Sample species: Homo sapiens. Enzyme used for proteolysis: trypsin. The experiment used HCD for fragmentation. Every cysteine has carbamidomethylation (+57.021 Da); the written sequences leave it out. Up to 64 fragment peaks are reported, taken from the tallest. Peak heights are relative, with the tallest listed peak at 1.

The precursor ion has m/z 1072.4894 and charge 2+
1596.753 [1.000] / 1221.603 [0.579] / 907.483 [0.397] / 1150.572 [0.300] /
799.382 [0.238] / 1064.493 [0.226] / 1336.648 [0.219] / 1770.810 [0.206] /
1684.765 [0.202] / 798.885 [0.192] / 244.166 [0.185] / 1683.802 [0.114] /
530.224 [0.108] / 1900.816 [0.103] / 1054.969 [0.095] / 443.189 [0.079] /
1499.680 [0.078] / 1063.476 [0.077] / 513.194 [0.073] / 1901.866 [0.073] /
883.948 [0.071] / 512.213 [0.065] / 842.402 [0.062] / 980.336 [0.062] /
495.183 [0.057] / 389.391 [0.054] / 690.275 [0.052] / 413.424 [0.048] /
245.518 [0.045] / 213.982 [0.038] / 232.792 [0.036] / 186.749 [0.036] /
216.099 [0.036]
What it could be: {"GTNTSSPYDAGADYLRACPK": 0.90}
Mods: only the fixed ones | Molecular formula: C90H138N26O33S | Error: +0.1 ppm | Matched intensity: 76% | Protein: Zinc finger protein 280C (ZNF280C, Q8ND82) | Species: Homo sapiens | Order not shown by the fragments: G1-T4, G11-D13, Y14-C18, P19-K20
Annotated peaks:
244.166,y2 +PK
907.483,y7
1150.572,y10 +GAD
1221.603,y11 +A
1336.648,y12 +D
1499.680,y13 +Y
1596.753,y14 +P
798.885,y14^2+
1683.802,y15 +S
842.402,y15^2+
1770.810,y16 +S
1900.816,b18
443.189,b5-H2O
530.224,b6-H2O
1063.476,precursor-H2O^2+
216.099,TN internal
799.382,y14^2+ M+1